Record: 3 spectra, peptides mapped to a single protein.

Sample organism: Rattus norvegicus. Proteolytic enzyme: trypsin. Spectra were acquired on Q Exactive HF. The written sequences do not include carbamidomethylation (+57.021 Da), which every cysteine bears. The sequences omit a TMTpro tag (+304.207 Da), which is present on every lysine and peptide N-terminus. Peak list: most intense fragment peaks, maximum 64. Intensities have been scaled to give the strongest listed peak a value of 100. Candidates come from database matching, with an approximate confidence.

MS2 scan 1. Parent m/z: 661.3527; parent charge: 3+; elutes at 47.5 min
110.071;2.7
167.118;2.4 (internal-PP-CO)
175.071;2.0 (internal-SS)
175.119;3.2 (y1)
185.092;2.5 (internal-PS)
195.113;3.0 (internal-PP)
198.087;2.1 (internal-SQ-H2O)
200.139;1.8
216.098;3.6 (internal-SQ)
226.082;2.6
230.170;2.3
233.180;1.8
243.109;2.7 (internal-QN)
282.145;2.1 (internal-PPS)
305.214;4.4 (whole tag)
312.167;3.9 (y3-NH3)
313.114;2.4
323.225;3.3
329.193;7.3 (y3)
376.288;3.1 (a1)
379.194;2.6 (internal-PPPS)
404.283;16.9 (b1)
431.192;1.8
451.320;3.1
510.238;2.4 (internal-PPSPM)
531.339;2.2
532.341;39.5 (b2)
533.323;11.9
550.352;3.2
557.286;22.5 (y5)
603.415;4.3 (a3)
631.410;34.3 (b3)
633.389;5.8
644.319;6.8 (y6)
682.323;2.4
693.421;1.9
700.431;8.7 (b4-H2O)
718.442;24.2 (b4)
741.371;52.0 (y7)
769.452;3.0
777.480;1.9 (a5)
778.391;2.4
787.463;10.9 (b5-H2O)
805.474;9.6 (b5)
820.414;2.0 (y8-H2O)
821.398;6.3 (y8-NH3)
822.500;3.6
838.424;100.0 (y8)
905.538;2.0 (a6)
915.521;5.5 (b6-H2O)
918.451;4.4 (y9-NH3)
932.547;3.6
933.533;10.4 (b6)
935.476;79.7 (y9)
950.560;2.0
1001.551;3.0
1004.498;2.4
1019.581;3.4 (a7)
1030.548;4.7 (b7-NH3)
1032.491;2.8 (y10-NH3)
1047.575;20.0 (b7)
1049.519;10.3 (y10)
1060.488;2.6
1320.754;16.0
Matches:
1. VQVSSQNPPPSPMPGR, very high, 99%

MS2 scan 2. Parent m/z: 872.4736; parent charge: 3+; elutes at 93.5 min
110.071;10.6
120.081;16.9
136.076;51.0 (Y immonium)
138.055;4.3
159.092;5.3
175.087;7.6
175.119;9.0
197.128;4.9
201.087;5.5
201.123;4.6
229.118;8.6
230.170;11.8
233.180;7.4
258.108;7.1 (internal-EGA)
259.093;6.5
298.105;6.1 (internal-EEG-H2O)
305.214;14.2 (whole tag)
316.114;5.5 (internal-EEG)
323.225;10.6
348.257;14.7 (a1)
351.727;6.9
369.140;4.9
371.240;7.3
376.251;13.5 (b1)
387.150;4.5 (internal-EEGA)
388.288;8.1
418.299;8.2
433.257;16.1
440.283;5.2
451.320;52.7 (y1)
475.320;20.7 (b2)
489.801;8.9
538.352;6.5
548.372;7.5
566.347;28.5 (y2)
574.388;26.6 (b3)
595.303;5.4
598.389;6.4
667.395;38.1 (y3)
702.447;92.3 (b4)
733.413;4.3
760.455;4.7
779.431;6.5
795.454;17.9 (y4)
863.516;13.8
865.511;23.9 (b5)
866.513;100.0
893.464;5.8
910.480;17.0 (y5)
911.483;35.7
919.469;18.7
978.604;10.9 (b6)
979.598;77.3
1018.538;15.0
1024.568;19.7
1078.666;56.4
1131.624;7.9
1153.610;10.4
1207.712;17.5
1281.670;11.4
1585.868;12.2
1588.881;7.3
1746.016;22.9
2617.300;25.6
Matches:
1. AVVQYLVEEGAEIDQTDK, very high, 99%

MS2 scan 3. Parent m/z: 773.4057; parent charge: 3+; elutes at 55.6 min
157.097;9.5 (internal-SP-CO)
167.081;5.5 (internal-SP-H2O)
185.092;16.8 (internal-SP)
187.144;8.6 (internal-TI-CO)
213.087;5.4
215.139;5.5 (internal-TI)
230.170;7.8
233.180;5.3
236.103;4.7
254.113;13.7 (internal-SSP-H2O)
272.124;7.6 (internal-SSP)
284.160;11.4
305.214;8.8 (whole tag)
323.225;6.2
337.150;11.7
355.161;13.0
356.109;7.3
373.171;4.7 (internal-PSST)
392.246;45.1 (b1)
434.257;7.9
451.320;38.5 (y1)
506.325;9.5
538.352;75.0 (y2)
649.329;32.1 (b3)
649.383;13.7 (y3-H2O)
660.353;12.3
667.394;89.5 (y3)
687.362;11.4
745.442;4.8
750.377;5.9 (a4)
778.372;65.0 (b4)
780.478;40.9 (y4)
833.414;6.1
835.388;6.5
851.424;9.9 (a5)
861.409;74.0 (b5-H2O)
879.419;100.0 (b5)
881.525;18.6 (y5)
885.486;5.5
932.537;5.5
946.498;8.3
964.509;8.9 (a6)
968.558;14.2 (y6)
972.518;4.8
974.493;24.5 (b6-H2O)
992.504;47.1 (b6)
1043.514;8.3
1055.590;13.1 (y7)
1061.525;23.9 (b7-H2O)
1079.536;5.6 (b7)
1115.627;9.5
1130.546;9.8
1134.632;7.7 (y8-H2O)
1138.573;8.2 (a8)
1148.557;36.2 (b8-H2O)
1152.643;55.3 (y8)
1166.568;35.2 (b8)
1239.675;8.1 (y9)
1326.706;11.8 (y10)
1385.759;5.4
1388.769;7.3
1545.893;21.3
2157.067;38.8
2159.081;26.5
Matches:
1. SPCETISSPSSTLESK, very high, 99%

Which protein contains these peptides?
Protein TANC1 (Tanc1, Q6F6B3).